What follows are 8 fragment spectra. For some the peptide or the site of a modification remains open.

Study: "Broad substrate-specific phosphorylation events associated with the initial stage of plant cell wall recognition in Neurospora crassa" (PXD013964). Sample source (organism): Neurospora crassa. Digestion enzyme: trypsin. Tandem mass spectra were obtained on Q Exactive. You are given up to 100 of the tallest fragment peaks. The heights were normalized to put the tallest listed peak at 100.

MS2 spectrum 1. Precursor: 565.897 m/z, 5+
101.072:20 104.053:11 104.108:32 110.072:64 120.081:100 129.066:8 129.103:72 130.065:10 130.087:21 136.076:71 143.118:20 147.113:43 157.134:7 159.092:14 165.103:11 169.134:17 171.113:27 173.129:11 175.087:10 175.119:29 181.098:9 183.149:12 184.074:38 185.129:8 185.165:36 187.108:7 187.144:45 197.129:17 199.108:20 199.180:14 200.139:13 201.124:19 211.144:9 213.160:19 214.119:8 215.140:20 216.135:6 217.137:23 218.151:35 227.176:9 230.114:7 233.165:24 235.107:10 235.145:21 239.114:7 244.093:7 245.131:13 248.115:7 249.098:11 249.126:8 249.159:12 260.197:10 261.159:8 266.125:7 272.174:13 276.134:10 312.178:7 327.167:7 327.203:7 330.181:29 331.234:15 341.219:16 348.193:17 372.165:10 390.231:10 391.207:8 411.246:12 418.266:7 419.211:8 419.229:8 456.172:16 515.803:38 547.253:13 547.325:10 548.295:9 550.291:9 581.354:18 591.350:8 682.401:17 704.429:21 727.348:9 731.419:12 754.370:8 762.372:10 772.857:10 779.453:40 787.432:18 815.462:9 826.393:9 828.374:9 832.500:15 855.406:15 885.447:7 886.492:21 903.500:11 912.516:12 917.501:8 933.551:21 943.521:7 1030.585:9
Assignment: IFQPTHEFQIVHPDQDLPTGLHVR as its M+1 isotope
Est. probability: 0.70
What each peak is:
101.072	Q immonium
110.072	H immonium
120.081	F immonium
175.119	y1
233.165	a2
261.159	b2
390.231	y7++
411.246	y3
581.354	y5
682.401	y6
779.453	y7

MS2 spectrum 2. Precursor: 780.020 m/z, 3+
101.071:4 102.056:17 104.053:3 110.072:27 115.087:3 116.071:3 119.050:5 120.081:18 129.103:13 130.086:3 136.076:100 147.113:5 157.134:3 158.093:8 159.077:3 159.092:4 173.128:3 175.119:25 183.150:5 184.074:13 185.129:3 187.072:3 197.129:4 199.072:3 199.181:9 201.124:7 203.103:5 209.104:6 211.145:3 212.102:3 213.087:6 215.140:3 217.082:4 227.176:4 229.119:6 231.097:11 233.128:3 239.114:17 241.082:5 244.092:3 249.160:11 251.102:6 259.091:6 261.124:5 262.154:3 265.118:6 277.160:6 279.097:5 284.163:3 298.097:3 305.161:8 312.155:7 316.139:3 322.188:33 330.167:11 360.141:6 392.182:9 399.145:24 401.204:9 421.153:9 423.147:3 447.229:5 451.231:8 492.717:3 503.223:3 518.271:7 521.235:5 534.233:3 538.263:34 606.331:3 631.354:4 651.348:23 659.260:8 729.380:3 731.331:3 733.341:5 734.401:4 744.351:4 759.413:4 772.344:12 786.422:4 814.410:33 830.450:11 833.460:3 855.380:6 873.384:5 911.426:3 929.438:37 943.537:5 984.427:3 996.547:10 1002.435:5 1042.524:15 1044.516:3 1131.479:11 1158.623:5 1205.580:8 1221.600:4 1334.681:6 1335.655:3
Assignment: THC(cam)PYLTEEYLDYLSEFR as its M+2 isotope
Est. probability: 0.99
What each peak is:
102.056	E immonium
110.072	H immonium
120.081	F immonium
136.076	Y immonium
158.093	y1-NH3
173.128	LS-CO internal
175.119	y1
197.129	LT-H2O internal
199.072	SE-H2O internal
201.124	LS internal
203.103	TE-CO internal
213.087	TE-H2O internal
215.140	LT internal
217.082	SE internal
229.119	LD internal
231.097	TE internal
239.114	b2
241.082	EE-H2O internal
251.102	DY-CO internal
259.091	EE internal
261.124	y4-NH3++
279.097	DY internal
298.097	HC(cam) internal
305.161	y2-NH3
312.155	LSE-H2O internal
322.188	y2
330.167	LSE internal
360.141	TEE internal
392.182	YLD internal
399.145	b3
421.153	C(cam)PY internal
451.231	y3
492.717	b8-H2O++
521.235	y4-NH3
538.263	y4
651.348	y5
659.260	b5
733.341	PYLTEE internal
744.351	a6
772.344	b6
814.410	y6
855.380	b7-H2O
911.426	y7-H2O
929.438	y7
984.427	b8-H2O
1002.435	b8
1042.524	y8
1131.479	b9
1205.580	y9

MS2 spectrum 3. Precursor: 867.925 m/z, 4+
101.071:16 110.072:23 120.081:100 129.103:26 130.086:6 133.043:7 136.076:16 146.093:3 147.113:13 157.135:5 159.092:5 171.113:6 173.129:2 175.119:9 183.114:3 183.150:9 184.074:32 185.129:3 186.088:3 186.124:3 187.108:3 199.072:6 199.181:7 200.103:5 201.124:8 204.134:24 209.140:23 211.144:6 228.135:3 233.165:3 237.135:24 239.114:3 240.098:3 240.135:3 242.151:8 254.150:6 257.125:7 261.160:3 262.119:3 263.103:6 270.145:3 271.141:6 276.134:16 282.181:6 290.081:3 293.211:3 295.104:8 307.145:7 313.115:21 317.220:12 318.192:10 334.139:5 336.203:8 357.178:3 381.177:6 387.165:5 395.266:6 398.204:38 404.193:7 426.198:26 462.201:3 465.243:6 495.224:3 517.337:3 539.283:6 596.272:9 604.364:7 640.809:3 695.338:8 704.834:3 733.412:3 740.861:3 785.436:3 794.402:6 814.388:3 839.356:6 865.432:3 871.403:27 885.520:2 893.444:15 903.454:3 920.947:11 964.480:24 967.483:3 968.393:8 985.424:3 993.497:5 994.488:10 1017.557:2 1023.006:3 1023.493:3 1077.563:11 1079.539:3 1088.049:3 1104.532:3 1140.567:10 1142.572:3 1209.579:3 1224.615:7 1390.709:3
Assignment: HVVESGDDEKIAQAFDVFQQFLAC(cam)ESSLLGK as its M+1 isotope
Est. probability: 0.90
What each peak is:
101.071	Q immonium
110.072	H immonium
120.081	F immonium
129.103	y1-H2O
130.086	y1-NH3
133.043	C(cam) immonium
147.113	y1
157.135	IA-CO internal
171.113	LG internal
173.129	SL-CO internal
183.114	SL-H2O internal
185.129	IA internal
186.124	y2-H2O
187.108	y2-NH3
200.103	AQ internal
201.124	SL internal
204.134	y2
209.140	a2
233.165	FL-CO internal
237.135	b2
257.125	QQ internal
261.160	FL internal
263.103	FD internal
271.141	AQA internal
276.134	FQ internal
290.081	C(cam)E internal
317.220	y3
318.192	b3-H2O
334.139	AFD internal
336.203	b3
404.193	FQQ internal
462.201	QAFD internal
465.243	b4
517.337	y5
539.283	y10++
604.364	y6
640.809	b12++
704.834	b13++
733.412	y7
839.356	b8
871.403	b16++
893.444	y8
920.947	b17++
964.480	y9
968.393	b9
994.488	b18++
1077.563	y10
1209.579	b11
1224.615	y11

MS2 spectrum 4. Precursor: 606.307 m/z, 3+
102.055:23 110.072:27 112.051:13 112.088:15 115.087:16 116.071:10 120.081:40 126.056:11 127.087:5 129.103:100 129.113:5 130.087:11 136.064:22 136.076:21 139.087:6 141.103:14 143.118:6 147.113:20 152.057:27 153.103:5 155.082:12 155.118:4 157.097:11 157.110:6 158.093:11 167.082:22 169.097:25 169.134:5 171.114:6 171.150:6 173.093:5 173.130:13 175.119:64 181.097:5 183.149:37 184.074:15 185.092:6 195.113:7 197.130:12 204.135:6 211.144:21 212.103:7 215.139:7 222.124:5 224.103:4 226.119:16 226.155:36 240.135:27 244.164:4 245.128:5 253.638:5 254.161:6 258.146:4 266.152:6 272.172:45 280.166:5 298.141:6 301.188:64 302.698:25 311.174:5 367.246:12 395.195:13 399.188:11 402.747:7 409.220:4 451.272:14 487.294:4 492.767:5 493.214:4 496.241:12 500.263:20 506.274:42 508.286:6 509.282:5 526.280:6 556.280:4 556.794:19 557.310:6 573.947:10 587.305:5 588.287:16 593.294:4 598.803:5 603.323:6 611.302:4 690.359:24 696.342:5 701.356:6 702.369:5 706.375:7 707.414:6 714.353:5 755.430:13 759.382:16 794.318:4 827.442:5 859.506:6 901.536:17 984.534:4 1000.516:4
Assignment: TRQGT(ph)STLVGTFSVPGK as its M+1 isotope
Est. probability: 0.30
Runners-up: TRQGTST(ph)LVGTFSVPGK as its M+1 isotope (confidence 0.20); TRQGTS(ph)TLVGTFSVPGK as its M+1 isotope (confidence 0.20); T(ph)RQGTSTLVGTFSVPGK as its M+1 isotope (confidence 0.10)
What each peak is, assuming the first:
112.088	R-NH3 immonium
120.081	F immonium
129.103	y1-H2O
129.113	R immonium
130.087	y1-NH3
147.113	y1
204.135	y2
222.124	b4++
301.188	y3
487.294	y5
526.280	b5-H3PO4
714.353	b7-H3PO4
794.318	b7-H2O
827.442	b8-H3PO4

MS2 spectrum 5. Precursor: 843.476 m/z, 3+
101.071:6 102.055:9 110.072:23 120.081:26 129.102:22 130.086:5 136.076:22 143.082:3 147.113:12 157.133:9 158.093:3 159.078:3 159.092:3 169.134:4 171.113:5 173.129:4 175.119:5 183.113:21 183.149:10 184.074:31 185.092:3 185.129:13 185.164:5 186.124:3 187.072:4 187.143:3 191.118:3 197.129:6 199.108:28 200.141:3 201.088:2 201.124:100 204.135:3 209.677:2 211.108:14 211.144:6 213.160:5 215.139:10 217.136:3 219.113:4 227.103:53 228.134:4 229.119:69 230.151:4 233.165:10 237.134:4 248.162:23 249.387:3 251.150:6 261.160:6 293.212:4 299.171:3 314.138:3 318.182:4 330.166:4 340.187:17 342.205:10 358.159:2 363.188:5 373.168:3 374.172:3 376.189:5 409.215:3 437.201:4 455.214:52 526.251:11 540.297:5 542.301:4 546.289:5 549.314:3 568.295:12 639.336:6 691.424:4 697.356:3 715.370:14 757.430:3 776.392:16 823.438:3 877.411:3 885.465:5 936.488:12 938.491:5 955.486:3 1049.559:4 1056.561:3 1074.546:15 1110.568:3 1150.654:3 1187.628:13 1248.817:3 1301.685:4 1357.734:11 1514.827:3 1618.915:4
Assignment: EVIPEIDIFLGILAQVHLYDTK as its M+2 isotope
Est. probability: 0.99
What each peak is:
101.071	Q immonium
102.055	a1
110.072	H immonium
120.081	F immonium
129.102	y1-H2O
130.086	y1-NH3
136.076	Y immonium
147.113	y1
157.133	LA-CO internal
171.113	LG internal
183.149	IP-CO internal
185.129	LA internal
185.164	VI-CO internal
199.108	PE-CO internal
200.141	QV-CO internal
201.124	a2
211.108	b2-H2O
211.144	IP internal
213.160	VI internal
227.103	PE internal
228.134	QV internal
229.119	b2
230.151	y2-H2O
233.165	IF-CO internal
237.134	VH internal
248.162	y2
251.150	HL internal
261.160	IF internal
299.171	AQV internal
318.182	FLG internal
340.187	IPE internal
342.205	b3
358.159	EID internal
363.188	y3
376.189	DIF internal
455.214	PEID internal
526.251	y4
568.295	b5
639.336	y5
715.370	PEIDIF internal
776.392	y6
1056.561	b9
1074.546	y9
1187.628	y10
1357.734	y12

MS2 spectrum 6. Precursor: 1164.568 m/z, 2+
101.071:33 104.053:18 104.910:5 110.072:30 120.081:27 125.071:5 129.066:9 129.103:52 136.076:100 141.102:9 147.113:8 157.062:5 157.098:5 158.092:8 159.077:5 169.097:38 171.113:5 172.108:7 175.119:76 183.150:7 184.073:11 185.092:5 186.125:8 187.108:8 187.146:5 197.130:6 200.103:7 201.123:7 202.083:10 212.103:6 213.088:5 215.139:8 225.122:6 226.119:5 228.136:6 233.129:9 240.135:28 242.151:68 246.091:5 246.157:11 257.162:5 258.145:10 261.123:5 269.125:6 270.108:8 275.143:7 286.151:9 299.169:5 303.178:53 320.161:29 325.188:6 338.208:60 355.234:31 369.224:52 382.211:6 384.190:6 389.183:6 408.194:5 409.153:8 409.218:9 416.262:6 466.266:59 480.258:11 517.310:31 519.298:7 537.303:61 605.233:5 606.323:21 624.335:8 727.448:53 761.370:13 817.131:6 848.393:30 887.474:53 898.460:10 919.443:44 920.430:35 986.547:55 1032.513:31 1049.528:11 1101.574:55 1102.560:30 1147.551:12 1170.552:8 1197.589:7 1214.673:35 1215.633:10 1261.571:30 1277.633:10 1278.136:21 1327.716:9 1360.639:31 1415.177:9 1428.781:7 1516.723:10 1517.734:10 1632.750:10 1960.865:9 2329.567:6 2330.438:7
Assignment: GVYMNSSC(cam)TLLDVC(cam)PITIGAR as its M+1 isotope
Est. probability: 0.90
Runners-up: GVYMN(deam)SSC(cam)TLLDVC(cam)PITIGAR (confidence 0.05)
What each peak is, assuming the first:
104.053	M immonium
129.103	a2
136.076	Y immonium
157.098	b2
158.092	y1-NH3
175.119	y1
242.151	IGA internal
246.157	y2
286.151	y3-NH3
303.178	y3
320.161	b3
409.153	YMN internal
416.262	y4
517.310	y5
727.448	y7
887.474	y8
986.547	y9
1101.574	y10
1428.781	y13

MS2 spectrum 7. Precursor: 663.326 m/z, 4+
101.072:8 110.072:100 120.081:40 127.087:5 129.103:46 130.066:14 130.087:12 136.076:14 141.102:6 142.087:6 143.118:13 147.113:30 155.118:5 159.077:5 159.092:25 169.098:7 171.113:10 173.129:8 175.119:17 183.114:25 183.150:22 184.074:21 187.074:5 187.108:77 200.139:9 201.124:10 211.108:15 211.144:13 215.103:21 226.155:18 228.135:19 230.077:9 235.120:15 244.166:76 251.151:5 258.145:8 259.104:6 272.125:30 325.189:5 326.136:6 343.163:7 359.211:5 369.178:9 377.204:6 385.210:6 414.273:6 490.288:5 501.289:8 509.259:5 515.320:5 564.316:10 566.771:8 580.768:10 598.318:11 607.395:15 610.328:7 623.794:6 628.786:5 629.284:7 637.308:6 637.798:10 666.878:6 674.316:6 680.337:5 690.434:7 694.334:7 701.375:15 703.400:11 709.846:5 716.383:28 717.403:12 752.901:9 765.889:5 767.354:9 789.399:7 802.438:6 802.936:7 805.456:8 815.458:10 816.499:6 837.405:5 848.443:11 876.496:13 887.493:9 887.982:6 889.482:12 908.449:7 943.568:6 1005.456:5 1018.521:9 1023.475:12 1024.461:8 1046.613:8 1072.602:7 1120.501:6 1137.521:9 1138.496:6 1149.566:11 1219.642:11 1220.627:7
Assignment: LNDAAFRPMFSHLMEWSTTGLPK as its M+1 isotope
Est. probability: 0.99
What each peak is:
110.072	H immonium
120.081	F immonium
129.103	y1-H2O
130.087	y1-NH3
147.113	y1
159.092	W immonium
200.139	a2
211.108	b2-NH3
226.155	y2-H2O
228.135	b2
244.166	y2
326.136	b3-NH3
343.163	b3
414.273	y4
515.320	y5
566.771	y10-NH3++
694.334	b12++
703.400	y7
889.482	y8
1018.521	y9
1149.566	y10

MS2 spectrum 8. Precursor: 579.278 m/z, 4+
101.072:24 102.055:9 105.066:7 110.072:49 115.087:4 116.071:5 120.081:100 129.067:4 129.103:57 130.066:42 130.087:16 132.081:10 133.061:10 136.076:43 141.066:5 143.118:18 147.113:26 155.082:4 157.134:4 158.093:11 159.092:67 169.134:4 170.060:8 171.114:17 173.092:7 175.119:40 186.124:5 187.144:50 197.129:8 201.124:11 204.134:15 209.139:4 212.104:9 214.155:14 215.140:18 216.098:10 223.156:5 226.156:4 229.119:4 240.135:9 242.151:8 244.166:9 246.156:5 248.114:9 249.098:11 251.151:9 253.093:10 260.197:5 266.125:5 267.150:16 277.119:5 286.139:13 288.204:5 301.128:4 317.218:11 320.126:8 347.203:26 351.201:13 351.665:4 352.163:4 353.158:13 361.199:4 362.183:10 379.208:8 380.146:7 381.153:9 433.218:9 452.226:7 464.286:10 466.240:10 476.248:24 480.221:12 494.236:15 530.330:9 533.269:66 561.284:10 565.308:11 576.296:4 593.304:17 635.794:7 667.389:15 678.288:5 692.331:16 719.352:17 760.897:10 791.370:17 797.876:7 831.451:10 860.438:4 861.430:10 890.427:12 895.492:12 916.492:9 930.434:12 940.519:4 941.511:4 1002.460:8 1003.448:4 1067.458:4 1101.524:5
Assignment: LGADHVINYREDPNWGETAR as its M+1 isotope
Est. probability: 0.90
Runners-up: LGADHVINYREDPN(deam)WGETAR (confidence 0.05)
What each peak is, assuming the first:
102.055	E immonium
110.072	H immonium
136.076	Y immonium
143.118	a2
158.093	y1-NH3
159.092	W immonium
171.114	b2
175.119	y1
214.155	a3
242.151	b3
246.156	y2
347.203	y3
351.665	y6-NH3++
352.163	DHV internal
381.153	GADH internal
466.240	a5
476.248	y4
494.236	b5
533.269	y5
565.308	a6
593.304	b6
692.331	b12++
719.352	y6
797.876	b14++
930.434	y8